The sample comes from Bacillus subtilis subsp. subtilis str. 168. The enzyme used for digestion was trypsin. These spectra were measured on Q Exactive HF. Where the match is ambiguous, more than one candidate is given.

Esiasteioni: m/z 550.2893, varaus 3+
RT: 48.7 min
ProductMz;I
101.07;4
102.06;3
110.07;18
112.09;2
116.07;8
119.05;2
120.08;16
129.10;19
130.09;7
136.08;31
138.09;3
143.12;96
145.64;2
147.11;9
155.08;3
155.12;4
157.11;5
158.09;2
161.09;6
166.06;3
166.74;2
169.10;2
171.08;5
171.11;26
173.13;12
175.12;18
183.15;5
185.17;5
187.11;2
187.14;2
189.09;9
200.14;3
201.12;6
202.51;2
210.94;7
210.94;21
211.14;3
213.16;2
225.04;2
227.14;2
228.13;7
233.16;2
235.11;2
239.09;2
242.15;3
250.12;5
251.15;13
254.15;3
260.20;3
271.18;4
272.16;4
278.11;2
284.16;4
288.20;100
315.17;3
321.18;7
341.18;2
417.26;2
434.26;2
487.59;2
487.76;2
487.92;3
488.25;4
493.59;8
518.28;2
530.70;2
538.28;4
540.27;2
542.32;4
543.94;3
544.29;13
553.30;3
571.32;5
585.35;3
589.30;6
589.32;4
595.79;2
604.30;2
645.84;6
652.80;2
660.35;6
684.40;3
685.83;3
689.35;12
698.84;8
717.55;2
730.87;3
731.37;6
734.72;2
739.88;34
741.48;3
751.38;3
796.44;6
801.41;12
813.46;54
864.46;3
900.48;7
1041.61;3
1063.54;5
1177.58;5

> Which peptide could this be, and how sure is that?
  GITSINYVTEHLSSK: almost certain, 99%

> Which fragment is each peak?
102.06 Imm-E; 110.07 Imm-H; 129.10 y1-H2O+; 130.09 y1-NH3+; 136.08 Imm-Y; 143.12 a2+; 147.11 y1+; 161.09 y3++; 171.08 internal-TS-H2O; 171.11 b2+; 173.13 internal-SI-CO; 189.09 internal-TS; 200.14 internal-IN-CO; 201.12 internal-SI; 228.13 internal-IN; 250.12 internal-NY-CO; 251.15 internal-HL; 254.15 b3-H2O+; 272.16 b3+; 278.11 internal-NY; 315.17 internal-SIN; 321.18 y3+; 341.18 b4-H2O+; 434.26 y4+; 493.59 y13+++; 544.29 parent-H2O+++; 553.30 y5-H2O+; 571.32 y5+; 589.30 y10++; 645.84 y11++; 689.35 y12++; 730.87 y13-H2O++; 731.37 b7-H2O+; 739.88 y13++; 801.41 y7+; 900.48 y8+; 1063.54 y9+; 1177.58 y10+